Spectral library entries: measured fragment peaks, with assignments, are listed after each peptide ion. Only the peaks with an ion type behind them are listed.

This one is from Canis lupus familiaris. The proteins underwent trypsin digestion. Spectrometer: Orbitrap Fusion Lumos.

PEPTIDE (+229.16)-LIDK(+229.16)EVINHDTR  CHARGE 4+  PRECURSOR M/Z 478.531
102.055 ... 4 <Imm-E>, 110.071 ... 10 <Imm-H>,
158.092 ... 2 <y1-NH3>, 175.119 ... 7 <y1>,
230.170 ... 23 <cleaved tag>, 252.109 ... 4 <int. NH>,
259.140 ... 3 <y2-NH3>, 276.166 ... 66 <y2>,
315.259 ... 3 <a1>, 321.651 ... 3 <y5++>,
343.254 ... 12 <b1>, 391.194 ... 14 <y3>,
456.338 ... 8 <b2>, 473.292 ... 2 <int. DK(+229.16)>,
528.253 ... 22 <y4>, 571.366 ... 20 <b3>,
586.377 ... 3 <int. IDK(+229.16)>, 602.335 ... 2 <int. DK(+229.16)E>,
625.269 ... 11 <y5-NH3>, 642.295 ... 21 <y5>,
715.419 ... 3 <int. IDK(+229.16)E>, 738.355 ... 4 <y6-NH3>,
755.380 ... 8 <y6>, 837.423 ... 2 <y7-NH3>,
854.447 ... 2 <y7>, 928.623 ... 38 <b4>,
1029.671 ... 36 <a5>, 1057.666 ... 100 <b5>,
1128.740 ... 25 <a6>, 1156.736 ... 37 <b6>,
1241.825 ... 3 <a7>, 1269.818 ... 9 <b7>,
1383.862 ... 9 <b8>
Confidence in the match: secure

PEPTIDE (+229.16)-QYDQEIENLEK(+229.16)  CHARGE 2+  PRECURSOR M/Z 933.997
230.170 ... 100 <cleaved tag>, 330.234 ... 32 <a1>,
358.228 ... 48 <b1>, 376.276 ... 52 <y1>,
493.299 ... 11 <a2>, 505.318 ... 28 <y2>,
521.296 ... 11 <b2>, 618.402 ... 19 <y3>,
636.319 ... 96 <b3>, 732.446 ... 21 <y4>,
736.381 ... 13 <a4>, 764.378 ... 29 <b4>,
861.488 ... 31 <y5>, 865.421 ... 14 <a5>,
893.421 ... 87 <b5>, 925.480 ... 17 <precursor-NH3++>,
974.569 ... 15 <y6>, 1006.504 ... 30 <b6>,
1135.546 ... 40 <b7>, 1214.645 ... 13 <y8-NH3>,
1346.696 ... 22 <y9>
Confidence in the match: secure

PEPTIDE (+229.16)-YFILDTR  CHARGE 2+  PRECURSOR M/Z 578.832
136.076 ... 1 <Imm-Y>, 158.092 ... 4 <y1-NH3>,
175.119 ... 11 <y1>, 230.170 ... 20 <cleaved tag>,
258.156 ... 3 <y2-H2O>, 259.141 ... 7 <y2-NH3>,
276.167 ... 100 <y2>, 365.240 ... 8 <a1>,
374.168 ... 2 <y3-NH3>, 393.234 ... 15 <b1>,
512.308 ... 5 <a2>, 540.304 ... 24 <b2>,
625.394 ... 5 <a3>, 653.389 ... 15 <b3>,
738.480 ... 2 <a4>, 764.433 ... 5 <y6>,
766.474 ... 8 <b4>, 881.502 ... 37 <b5>
Confidence in the match: secure

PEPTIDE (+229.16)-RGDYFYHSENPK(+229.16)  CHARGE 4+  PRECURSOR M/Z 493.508
110.071 ... 51 <Imm-H>, 120.081 ... 4 <Imm-F>,
136.075 ... 26 <Imm-Y>, 189.087 ... 4 <int. SE-CO>,
199.071 ... 2 <int. SE-H2O>, 217.081 ... 4 <int. SE>,
225.098 ... 4 <int. HS>, 230.170 ... 25 <cleaved tag>,
301.129 ... 3 <int. YH>, 376.276 ... 48 <y1>,
386.270 ... 3 <b1>, 473.329 ... 100 <y2>,
558.319 ... 36 <b3>, 570.348 ... 4 <y3-NH3>,
587.372 ... 10 <y3>, 698.399 ... 3 <y4-H2O>,
699.389 ... 19 <y4-NH3>, 704.358 ... 6 <b4-NH3>,
716.413 ... 4 <y4>, 721.383 ... 18 <b4>,
749.850 ... 4 <b10++>, 803.445 ... 5 <y5>,
840.456 ... 26 <a5>, 851.427 ... 5 <b5-NH3>,
868.452 ... 68 <b5>, 1003.521 ... 63 <a6>,
1014.490 ... 5 <b6-NH3>, 1031.516 ... 97 <b6>,
1140.580 ... 20 <a7>, 1168.575 ... 21 <b7>,
1227.611 ... 6 <a8>, 1237.597 ... 17 <b8-H2O>,
1255.607 ... 15 <b8>, 1366.636 ... 3 <b9-H2O>
Confidence in the match: secure

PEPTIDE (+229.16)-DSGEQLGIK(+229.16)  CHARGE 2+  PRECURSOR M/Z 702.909
230.170 ... 100 <cleaved tag>, 345.198 ... 21 <b1>,
376.276 ... 61 <y1>, 546.381 ... 29 <y3>,
618.292 ... 34 <b4>, 693.905 ... 23 <precursor-H2O++>,
746.353 ... 31 <b5>, 916.463 ... 20 <b7>,
1060.626 ... 19 <y8>
Confidence in the match: secure